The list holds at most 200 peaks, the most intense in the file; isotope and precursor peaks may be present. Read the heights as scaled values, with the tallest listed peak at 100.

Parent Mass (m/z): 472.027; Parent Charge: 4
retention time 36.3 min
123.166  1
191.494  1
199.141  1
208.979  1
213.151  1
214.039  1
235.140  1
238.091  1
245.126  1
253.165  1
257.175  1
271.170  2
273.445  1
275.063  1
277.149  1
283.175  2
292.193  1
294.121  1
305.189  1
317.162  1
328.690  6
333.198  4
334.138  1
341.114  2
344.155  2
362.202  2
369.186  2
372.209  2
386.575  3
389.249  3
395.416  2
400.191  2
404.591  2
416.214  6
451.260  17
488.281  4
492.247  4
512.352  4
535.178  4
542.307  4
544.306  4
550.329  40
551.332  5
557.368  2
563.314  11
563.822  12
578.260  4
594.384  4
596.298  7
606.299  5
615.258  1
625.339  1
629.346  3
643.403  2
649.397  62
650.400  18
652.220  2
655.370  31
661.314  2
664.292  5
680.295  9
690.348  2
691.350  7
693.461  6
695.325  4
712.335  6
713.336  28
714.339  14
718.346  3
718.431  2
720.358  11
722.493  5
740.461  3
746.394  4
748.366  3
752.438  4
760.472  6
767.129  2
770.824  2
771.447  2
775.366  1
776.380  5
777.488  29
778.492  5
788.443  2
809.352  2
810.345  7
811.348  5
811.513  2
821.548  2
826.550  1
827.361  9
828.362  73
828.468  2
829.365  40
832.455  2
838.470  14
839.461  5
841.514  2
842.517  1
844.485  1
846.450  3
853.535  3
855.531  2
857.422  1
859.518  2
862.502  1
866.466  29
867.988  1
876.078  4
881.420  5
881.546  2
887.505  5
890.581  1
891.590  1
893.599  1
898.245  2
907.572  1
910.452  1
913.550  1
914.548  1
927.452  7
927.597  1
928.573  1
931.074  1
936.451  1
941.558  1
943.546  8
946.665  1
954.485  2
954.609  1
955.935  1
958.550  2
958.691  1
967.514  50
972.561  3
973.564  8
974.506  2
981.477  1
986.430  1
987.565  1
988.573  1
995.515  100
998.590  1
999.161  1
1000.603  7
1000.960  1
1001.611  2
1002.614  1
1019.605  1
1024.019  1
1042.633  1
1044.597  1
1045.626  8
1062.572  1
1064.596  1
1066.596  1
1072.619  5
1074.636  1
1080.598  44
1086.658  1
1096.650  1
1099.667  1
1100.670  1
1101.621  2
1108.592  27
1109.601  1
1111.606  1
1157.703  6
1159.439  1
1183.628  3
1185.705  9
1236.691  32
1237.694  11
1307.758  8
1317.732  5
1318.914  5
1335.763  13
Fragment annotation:
277.149 y2-H2O
389.249 y6++
451.260 y3
550.329 y4
551.332 y4 13C
649.397 y5
650.400 y5 13C
760.472 y6-NH3
777.488 y6
778.492 y6 13C
838.470 a8
839.461 a8 13C
866.466 b8
1019.605 y8
1080.598 a10
1108.592 b10
1109.601 b10 13C
1236.691 b11
1237.694 b11 13C
1307.758 a12
1317.732 b12-H2O
1335.763 b12
Best match: ALALREPDLEKVVRYL, probable, 90%
Mods: none
Formula: C86H145N23O24
Calculated mass: 1884.0833 Da
Intensity explained: 34%
Bond coverage: 5 of 15
Residues the ladder does not order: A1-D8, L9-E10, R14-L16

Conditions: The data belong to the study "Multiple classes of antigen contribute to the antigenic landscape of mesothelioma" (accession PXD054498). Taxonomy: Homo sapiens. Experimental condition: material: pleural effusion cells; clinical group: epithelioid malignant pleural mesothelioma; extract: HLA class I peptides (W6/32 immunoprecipitation). Prep note: protease digestion skipped. Analysis was carried out on Bruker Daltonics timsTOF series.